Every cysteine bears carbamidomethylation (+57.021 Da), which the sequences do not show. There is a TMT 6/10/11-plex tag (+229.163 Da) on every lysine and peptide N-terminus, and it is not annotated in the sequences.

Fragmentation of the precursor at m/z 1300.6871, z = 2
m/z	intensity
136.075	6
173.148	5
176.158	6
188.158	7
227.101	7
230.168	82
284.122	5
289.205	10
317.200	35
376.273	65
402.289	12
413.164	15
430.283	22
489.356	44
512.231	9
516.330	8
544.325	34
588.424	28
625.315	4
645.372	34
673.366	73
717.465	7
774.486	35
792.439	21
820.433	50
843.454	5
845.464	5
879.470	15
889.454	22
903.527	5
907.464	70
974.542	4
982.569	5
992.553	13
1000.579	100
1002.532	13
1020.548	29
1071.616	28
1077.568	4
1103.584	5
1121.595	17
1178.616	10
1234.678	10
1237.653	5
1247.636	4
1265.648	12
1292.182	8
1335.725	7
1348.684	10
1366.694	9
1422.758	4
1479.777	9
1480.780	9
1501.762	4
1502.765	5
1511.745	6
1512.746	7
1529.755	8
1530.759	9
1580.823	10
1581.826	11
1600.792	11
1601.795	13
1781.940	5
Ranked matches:
#1 SLNEFSITGSTYAPEGEVLK 99%
Calculated monoisotopic mass: 2599.3787 Da | Precursor error: -7.3 ppm | Explained intensity: 96% | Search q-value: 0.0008 | Termini: one end was not made by the enzyme | Order taken from the database: none
Peak assignments:
immonium Y	136.08
internal PE	227.10
cleaved tag	230.17
internal PEG	284.12
a1	289.21
b1	317.20
y1	376.27
a2	402.29
internal PEGE	413.16
b2	430.28
y2	489.36
internal PEGEV	512.23
a3	516.33
b3	544.33
y3	588.42
internal PEGEVL	625.32
a4	645.37
b4	673.37
y4	717.47
y5	774.49
a5	792.44
b5	820.43
a6	879.47
b6-18	889.45
y6	903.53
b6	907.46
y7-18	982.57
a7	992.55
y7	1000.58
b7-18	1002.53
b7	1020.55
y8	1071.62
b8-18	1103.58
b8	1121.60
b9	1178.62
y9	1234.68
a10	1237.65
b10-18	1247.64
b10	1265.65
precursor-17(2+)	1292.18
y10	1335.73
b11-18	1348.68
b11	1366.69
y11	1422.76
y12	1479.78
y12 M+1	1480.78
a12	1501.76
a12 M+1	1502.77
b12-18	1511.75
b12-18 M+1	1512.75
b12	1529.76
b12 M+1	1530.76
y13	1580.82
y13 M+1	1581.83
b13	1600.79
b13 M+1	1601.80

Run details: Cleavage enzyme: trypsin. Fragmentation mode: HCD.